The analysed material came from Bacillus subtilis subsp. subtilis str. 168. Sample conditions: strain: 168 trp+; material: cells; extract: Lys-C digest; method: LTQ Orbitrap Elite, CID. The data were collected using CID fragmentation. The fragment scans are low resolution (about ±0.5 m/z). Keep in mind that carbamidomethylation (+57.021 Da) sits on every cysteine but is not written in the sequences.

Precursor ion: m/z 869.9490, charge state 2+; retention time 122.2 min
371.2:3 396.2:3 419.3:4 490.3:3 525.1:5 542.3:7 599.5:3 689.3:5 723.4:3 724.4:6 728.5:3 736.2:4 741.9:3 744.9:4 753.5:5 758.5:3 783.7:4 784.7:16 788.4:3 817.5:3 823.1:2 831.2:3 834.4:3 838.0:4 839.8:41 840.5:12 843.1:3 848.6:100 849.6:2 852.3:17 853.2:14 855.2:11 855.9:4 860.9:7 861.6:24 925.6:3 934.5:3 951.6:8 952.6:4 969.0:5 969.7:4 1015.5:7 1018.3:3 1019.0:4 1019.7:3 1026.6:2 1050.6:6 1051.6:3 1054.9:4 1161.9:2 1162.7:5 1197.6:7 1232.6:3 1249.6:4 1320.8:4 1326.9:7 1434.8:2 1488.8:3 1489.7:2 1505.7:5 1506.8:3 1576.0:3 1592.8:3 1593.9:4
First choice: (+43.01)-QLQEFVARFSANASK - 85%
Modifications: carbamylation on the N-terminus; Precursor mass error: +2.1 ppm; Explained intensity: 27%; Backbone bonds with an ion: 11 of 14; Protein's organism: Bacillus subtilis; Neutral mass: 1737.883 Da
What each peak is: 419.3 -> y4 | 490.3 -> y5 | 724.4 -> y7 | 951.6 -> y9 | 1050.6 -> y10 | 1197.6 -> y11 | 599.5 -> y11(2+) | 784.7 -> y14(2+) | 542.3 -> b4 | 689.3 -> b5 | 788.4 -> b6 | 1015.5 -> b8 | 1162.7 -> b9 | 1249.6 -> b10 | 1320.8 -> b11 | 1434.8 -> b12 | 1505.7 -> b13 | 1592.8 -> b14 | 934.5 -> y9-17 | 396.2 -> b3-17 | 1232.6 -> b10-17 | 1488.8 -> b13-17 | 952.6 -> y9 iso1 | 1051.6 -> y10 iso1 | 1489.7 -> b13-17 iso1 | 1506.8 -> b13 iso1